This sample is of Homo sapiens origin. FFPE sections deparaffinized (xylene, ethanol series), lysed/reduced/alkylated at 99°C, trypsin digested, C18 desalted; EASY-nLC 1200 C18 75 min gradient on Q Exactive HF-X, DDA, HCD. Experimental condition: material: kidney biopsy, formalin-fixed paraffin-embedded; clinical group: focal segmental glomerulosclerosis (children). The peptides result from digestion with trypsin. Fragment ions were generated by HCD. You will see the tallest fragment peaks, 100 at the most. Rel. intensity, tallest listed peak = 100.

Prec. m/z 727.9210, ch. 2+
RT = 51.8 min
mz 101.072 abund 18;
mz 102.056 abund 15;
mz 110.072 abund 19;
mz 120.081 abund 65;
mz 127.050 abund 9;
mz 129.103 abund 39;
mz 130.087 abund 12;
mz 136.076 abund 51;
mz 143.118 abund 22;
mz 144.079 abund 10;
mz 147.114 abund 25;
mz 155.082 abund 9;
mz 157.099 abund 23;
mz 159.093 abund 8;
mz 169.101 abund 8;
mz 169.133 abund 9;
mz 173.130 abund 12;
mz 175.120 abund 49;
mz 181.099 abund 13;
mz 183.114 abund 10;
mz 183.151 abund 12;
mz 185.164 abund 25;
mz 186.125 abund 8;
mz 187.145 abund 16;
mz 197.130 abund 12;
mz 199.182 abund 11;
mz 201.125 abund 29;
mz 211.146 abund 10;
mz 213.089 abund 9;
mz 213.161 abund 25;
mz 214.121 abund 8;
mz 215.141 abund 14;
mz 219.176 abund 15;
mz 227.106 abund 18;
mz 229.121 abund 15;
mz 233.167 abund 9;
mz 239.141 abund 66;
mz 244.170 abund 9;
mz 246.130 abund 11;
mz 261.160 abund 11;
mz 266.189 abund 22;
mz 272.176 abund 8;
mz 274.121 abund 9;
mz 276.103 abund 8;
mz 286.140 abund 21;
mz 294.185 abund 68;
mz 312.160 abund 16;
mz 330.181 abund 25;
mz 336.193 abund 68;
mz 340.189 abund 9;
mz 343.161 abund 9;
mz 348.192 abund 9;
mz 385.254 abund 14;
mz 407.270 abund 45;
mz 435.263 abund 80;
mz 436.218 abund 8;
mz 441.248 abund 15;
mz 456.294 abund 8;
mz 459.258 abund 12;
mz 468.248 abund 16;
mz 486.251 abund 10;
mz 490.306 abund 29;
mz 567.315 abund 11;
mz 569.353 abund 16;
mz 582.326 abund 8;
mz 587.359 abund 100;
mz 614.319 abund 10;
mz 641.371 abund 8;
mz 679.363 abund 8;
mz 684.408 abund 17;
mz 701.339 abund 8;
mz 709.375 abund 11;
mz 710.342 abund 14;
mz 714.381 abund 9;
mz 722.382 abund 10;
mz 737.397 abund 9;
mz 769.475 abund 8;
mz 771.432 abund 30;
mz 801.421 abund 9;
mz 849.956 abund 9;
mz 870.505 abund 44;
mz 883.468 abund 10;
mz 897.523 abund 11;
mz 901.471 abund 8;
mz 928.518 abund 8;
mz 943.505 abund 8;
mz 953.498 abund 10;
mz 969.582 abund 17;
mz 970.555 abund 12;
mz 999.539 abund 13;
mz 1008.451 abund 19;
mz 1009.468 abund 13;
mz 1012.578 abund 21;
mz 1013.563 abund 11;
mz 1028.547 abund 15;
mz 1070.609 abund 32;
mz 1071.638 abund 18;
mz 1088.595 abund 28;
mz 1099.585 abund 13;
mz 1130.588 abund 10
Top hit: GDIVTVVSPALLDR
Conf.: 0.99
Alternatives: -
PTMs: none
Formula: C64H111N17O21
Precursor error: +9.2 ppm
Cleavages seen: 7 of 13
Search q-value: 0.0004
Source protein: Cadherin-13 (CDH13, P55290)
Residues whose order the peaks leave open: G1-I3, V7-S8, A10-D13
Annotated peaks:
m/z 175.120: y1
m/z 286.140: b3
m/z 468.248: b5-H2O
m/z 486.251: b5
m/z 567.315: b6-H2O
m/z 569.353: y5-H2O
m/z 587.359: y5
m/z 684.408: y6
m/z 771.432: b8
m/z 870.505: y8
m/z 969.582: y9
m/z 1070.609: y10